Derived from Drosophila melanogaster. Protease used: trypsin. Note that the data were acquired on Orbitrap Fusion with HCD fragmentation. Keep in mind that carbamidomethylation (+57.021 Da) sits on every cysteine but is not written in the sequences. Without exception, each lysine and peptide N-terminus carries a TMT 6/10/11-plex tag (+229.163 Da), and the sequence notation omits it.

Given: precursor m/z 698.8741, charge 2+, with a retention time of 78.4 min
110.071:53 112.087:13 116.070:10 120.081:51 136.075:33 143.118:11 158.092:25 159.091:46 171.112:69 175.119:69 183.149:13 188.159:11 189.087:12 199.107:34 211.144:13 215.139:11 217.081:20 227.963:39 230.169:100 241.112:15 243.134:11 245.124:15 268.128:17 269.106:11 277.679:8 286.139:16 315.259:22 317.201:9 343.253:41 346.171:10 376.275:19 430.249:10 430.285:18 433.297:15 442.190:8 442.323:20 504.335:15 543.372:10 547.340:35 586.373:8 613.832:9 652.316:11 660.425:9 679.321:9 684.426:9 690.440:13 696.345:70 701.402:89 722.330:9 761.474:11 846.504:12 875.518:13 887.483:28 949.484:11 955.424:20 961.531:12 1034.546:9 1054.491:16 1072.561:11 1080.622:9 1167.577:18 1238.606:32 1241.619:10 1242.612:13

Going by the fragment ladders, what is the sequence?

Neutral mass 1395.734 Da (precursor m/z 698.8741, 2+).

The y series goes from the C-terminus, and its starting value is water plus a proton (19.018):
y1 175.119: +156.101 = R
y 696.345: +521.226 = a gap that this step does not resolve
y 955.424: +259.079 = a gap that this step does not resolve
y 1054.491: +99.067 = V
Between the last y ion and the whole peptide (MH+): 342.25 = L/I with the terminal +229.16

b fragments, read from the N-terminus, starting with one proton (1.007):
b1 343.253: +342.246 = L/I with the terminal +229.16
b2 442.323: +99.070 = V
b4 586.373: +144.050 = a gap that could be G + S
b5 701.402: +115.029 = D
b6 887.483: +186.081 = W
b7 1034.546: +147.063 = F
Going from the last b ion to the whole peptide (MH+ minus water): 344.18 = a gap that this step does not resolve

b 1034.546 plus y 175.119 differs from the neutral mass plus two protons by 188.08 = a gap that could be S + T

So far the sequence reads LV<144.050>DWF<188.08>R, with masses in place of the unread parts. Mass does not tell L from I, so L stands for either.

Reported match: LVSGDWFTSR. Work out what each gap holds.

SG weighs 144.053, for the gap of 144.050.
TS weighs 188.080, for the gap of 188.08.
The peptide's calculated mass is 1395.735 Da.

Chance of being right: 99%
Annotation: 175.119 y1+, 696.345 y5+, 955.424 y8+, 1054.491 y9+, 343.253 b1+, 442.323 b2+, 586.373 b4+, 701.402 b5+, 887.483 b6+, 1034.546 b7+, 158.092 y1-NH3+, 245.124 y2-NH3+, 346.171 y3-NH3+, 679.321 y5-NH3+, 315.259 a1+, 112.087 Imm-R-NH3, 120.081 Imm-F, 159.091 Imm-W, 230.169 whole tag